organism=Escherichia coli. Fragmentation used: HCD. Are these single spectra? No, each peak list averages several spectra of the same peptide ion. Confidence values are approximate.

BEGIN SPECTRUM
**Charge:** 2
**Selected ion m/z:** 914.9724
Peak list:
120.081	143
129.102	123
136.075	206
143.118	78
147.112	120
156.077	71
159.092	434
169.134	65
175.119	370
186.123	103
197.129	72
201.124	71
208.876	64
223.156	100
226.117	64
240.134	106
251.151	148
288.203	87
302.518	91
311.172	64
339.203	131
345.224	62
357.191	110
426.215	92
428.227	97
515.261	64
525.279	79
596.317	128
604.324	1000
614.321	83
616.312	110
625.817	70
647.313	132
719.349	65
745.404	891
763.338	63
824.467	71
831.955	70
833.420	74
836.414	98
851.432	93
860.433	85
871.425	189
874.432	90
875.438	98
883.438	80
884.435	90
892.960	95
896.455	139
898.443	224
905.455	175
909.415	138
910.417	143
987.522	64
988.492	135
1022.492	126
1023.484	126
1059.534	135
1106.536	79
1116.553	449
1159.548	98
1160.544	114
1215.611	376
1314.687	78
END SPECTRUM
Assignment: AVWASVVGAQDPQTMLR
Certainty: firm
Mods: none | Monoisotopic mass: 1827.9302 Da | Order not shown by the fragments: A1-W3, P12-M15
Labelled peaks: 745.404 = y6, 1116.553 = y10, 159.092 = imm(W), 1215.611 = y11, 175.119 = y1, 988.492 = y8, 1059.534 = y9, 596.317 = b6-H2O, 357.191 = b3, 428.227 = b4, 288.203 = y2, 860.433 = y7, 614.321 = b6, 1314.687 = y12, 143.118 = a2, 515.261 = b5